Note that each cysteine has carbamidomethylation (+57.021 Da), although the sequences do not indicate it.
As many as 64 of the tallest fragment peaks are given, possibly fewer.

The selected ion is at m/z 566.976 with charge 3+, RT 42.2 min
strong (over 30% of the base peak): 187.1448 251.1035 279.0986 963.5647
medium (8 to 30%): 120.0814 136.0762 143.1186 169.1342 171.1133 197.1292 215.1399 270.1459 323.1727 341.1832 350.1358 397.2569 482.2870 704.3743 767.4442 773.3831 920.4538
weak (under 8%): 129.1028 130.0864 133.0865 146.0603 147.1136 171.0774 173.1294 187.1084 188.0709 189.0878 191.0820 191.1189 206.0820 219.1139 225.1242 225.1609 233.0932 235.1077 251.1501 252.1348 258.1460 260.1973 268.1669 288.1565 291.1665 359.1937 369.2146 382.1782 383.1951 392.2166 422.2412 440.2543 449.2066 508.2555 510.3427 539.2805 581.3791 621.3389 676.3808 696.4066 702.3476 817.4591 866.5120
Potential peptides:
1. DYAVSTVPVADALHLK, probability 99%
Elemental formula: C77H123N19O24; Share of listed intensity explained: 63%; Backbone bonds with an ion: 12 of 15; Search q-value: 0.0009; Measured neutral mass: 1697.906 Da; Stretches of unproven order: D1-Y2, S5-V7
Annotated peaks: 147.11 (y1), 260.20 (y2), 397.26 (y3), 510.34 (y4), 581.38 (y5), 696.41 (y6), 767.44 (y7), 866.51 (y8), 963.56 (y9), 482.29 (y9++), 279.10 (b2), 350.14 (b3), 449.21 (b4), 129.10 (y1-H2O), 130.09 (y1-NH3), 251.10 (a2), 143.12 (internal AV-CO), 169.13 (internal VP-CO), 171.08 (internal ST-H2O), 171.11 (internal AV), 187.11 (internal VS), 189.09 (internal ST), 197.13 (internal VP), 235.11 (internal YA), 251.15 (internal LH), 258.15 (internal AVS), 268.17 (internal PVA), 270.15 (internal VST-H2O), 288.16 (internal VST), 359.19 (internal AVST), 383.20 (internal PVAD), 136.08 (immonium Y)
Apparently also in the isolation window: TIFAYFTGSK/2 at m/z 567.80, with 215.14 (b2), 291.17 (y3), 392.22 (y4), 539.28 (y5), 702.35 (y6), 773.38 (y7), 920.45 (y8)

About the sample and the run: Proteins were cut into peptides with trypsin. Acquisition instrument: Q Exactive HF.